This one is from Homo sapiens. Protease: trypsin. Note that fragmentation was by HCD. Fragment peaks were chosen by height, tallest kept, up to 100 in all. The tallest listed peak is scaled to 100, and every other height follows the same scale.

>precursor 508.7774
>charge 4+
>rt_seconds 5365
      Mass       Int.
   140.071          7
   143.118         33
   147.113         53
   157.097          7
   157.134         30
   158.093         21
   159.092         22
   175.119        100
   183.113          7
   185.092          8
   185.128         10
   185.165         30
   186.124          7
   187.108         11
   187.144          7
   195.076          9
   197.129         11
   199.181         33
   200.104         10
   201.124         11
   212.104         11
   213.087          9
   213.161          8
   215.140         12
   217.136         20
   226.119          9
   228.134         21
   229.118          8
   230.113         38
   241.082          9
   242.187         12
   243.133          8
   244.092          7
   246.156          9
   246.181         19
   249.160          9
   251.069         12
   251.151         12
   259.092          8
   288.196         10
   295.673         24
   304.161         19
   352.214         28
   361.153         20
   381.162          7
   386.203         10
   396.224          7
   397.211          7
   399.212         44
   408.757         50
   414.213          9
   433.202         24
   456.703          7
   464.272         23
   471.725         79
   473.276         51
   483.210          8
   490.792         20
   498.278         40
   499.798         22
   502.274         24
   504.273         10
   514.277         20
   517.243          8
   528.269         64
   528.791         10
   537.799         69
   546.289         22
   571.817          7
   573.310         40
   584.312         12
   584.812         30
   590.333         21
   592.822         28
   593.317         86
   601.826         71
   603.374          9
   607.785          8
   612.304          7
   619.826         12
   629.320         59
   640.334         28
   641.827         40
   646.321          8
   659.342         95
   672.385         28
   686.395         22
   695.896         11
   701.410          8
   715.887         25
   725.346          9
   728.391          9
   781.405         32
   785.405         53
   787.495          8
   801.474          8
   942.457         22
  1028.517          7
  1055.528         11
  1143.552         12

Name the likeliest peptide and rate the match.
  LKTQMLDQEELLASTRR 99%

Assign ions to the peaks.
{"LA-CO internal": 157.13, "y1-NH3": 158.09, "y1": 175.12, "LA internal": 185.13, "LD-CO internal": 201.12, "TQ-H2O internal": 212.10, "EL-CO internal": 215.14, "LD internal": 229.12, "TQ internal": 230.11, "EE-H2O internal": 241.08, "b2": 242.19, "EL internal": 243.13, "DQ internal": 244.09, "y4-H2O²⁺": 251.15, "EE internal": 259.09, "y5²⁺": 295.67, "y6²⁺": 352.21, "TQM internal": 361.15, "y7²⁺": 408.76, "y8-H2O²⁺": 464.27, "y8²⁺": 473.28, "y4-NH3": 502.27, "p-H2O⁴⁺": 504.27, "y9-H2O²⁺": 528.79, "y9²⁺": 537.80, "y5-NH3": 573.31, "y5": 590.33, "y10-H2O²⁺": 592.82, "y10-NH3²⁺": 593.32, "y10²⁺": 601.83, "y16³⁺": 640.33, "y11²⁺": 659.34, "y6-NH3": 686.40, "y12²⁺": 715.89, "y13²⁺": 781.41}

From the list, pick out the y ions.
y1, y5, y6, y7, y8, y9, y10, y11, y12, y13 and y16.

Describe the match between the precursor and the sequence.
The calculated m/z is 508.7768, so the error is +1.1 ppm.

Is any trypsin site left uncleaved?
2, namely after K2 and R16.